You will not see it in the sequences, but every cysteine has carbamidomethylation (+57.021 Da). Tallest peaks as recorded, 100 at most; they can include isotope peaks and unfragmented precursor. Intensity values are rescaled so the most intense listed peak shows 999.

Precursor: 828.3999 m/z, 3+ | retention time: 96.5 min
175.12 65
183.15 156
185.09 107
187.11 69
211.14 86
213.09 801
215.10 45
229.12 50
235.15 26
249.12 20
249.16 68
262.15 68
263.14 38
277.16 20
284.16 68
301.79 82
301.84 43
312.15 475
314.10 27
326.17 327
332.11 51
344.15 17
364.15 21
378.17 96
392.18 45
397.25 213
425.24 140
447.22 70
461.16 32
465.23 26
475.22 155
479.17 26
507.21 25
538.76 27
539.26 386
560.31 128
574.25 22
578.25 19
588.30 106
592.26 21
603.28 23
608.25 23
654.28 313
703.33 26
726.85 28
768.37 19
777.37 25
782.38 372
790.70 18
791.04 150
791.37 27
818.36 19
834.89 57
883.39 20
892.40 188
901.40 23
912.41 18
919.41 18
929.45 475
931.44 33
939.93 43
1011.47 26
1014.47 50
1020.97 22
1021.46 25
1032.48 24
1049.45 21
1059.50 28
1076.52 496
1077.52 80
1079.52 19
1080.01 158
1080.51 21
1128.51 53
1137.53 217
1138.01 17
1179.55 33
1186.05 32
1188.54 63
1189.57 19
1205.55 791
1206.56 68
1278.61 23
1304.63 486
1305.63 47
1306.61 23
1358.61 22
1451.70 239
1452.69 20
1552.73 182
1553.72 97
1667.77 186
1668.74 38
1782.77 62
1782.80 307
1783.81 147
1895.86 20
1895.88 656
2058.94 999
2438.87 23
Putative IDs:
  LPDVYLDDTFVEFFKDNYSR (99%)
Elemental formula: C116H163N25O36 | Precursor error: +3.5 ppm | Bond coverage: 18 of 19 | Precursor neutral mass: 2482.178 Da
Ion assignments: 175.12 y1, 262.15 y2, 539.26 y4, 654.28 y5, 782.38 y6, 929.45 y7, 465.23 y7^2, 1076.52 y8, 538.76 y8^2, 1205.55 y9, 603.28 y9^2, 1304.63 y10, 1451.70 y11, 1552.73 y12, 1667.77 y13, 1782.80 y14, 1895.88 y15, 1079.52 y17^2, 790.70 y19^3, 211.14 b2, 326.17 b3, 425.24 b4, 588.30 b5, 931.44 b8, 1032.48 b9, 1179.55 b10, 1278.61 b11, 912.41 y7-NH3, 1059.50 y8-NH3, 1188.54 y9-NH3, 883.39 y14-NH3^2, 939.93 y15-NH3^2, 1128.51 y18-NH3^2, 1014.47 b9-H2O, 1020.97 b17-H2O^2, 183.15 a2, 397.25 a4, 560.31 a5, 185.09 int(PD-CO), 187.11 int(DV-CO), 213.09 int(PD), 215.10 int(DV), 229.12 int(LD), 235.15 int(VY-CO), 249.12 int(TF), 249.16 int(YL-CO), 263.14 int(VY), 277.16 int(YL), 312.15 int(PDV), 314.10 int(DDT-H2O), 332.11 int(DDT), 344.15 int(LDD), 364.15 int(DTF), 378.17 int(DVY), 392.18 int(YLD), 475.22 int(PDVY), 507.21 int(YLDD), 703.33 int(PDVYLD), 1077.52 y8 iso1, 1206.56 y9 iso1, 1305.63 y10 iso1, 1452.69 y11 iso1, 1783.81 y14 iso1

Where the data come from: Sample: Sordaria macrospora. Sample conditions: strain: R19027 (wild type); genotype: wild type; genome: PRJNA391581; material: mycelium; time: 7 days; medium: BMM liquid medium; method: trypsin digestion, pH 8. Enzymatic digestion was performed using trypsin.